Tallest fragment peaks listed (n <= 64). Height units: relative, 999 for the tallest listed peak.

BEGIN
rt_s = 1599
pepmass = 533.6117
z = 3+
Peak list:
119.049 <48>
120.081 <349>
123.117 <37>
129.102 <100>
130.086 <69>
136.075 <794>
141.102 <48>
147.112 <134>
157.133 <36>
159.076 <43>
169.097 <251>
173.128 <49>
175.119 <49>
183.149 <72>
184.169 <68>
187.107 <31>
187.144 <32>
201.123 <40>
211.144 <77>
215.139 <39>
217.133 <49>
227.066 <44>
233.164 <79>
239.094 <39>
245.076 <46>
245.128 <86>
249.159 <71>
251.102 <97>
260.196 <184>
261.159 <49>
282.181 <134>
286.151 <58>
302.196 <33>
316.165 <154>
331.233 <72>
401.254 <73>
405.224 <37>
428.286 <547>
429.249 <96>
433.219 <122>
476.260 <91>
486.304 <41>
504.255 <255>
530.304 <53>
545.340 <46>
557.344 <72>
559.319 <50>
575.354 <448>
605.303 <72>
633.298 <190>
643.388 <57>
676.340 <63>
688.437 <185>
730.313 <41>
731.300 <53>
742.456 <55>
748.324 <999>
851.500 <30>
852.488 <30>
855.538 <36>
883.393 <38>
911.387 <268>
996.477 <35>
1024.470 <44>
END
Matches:
1. REFAEDYIFPAIK [99%]
PTMs: none
Monoisotopic mass: 1597.8140 Da
Backbone bonds with an ion: 11 of 12
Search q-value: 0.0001
Source protein: Argininosuccinate synthase (argG, O27322)
Precursor neutral mass: 1597.813 Da
Residues whose order the peaks leave open: R1-E2
Marked peaks: y1 (147.112), y2 (260.196), y3 (331.233), y4 (428.286), y5 (575.354), y6 (688.437), y7 (851.500), b2 (286.151), b3 (433.219), b4 (504.255), b5 (633.298), b6 (748.324), b7 (911.387), b8 (1024.470), y1-18 (129.102), y1-17 (130.086), b6-18 (730.313), b6-17 (731.300), a3 (405.224), a4 (476.260), a5 (605.303), a7 (883.393), a8 (996.477), int(PA-28) (141.102), int(PA) (169.097), int(FP-28) (217.133), int(ED-18) (227.066), int(IF-28) (233.164), int(ED) (245.076), int(FP) (245.128), int(IF) (261.159), int(PAI) (282.181), int(FPA) (316.165), int(IFPA) (429.249), imm F (120.081), imm Y (136.075)

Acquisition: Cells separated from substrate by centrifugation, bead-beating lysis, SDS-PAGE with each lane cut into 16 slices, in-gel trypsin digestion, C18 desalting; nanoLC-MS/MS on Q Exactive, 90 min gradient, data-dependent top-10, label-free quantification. Experimental condition: organism: SEM1b microbial consortium (Ruminiclostridium thermocellum, Coprothermobacter proteolyticus, Methanothermobacter thermautotrophicus and others); material: cells from culture; medium: spruce cellulose medium; time: 18 h. enzyme=trypsin. For these measurements the instrument was Q Exactive and fragmentation was done by HCD.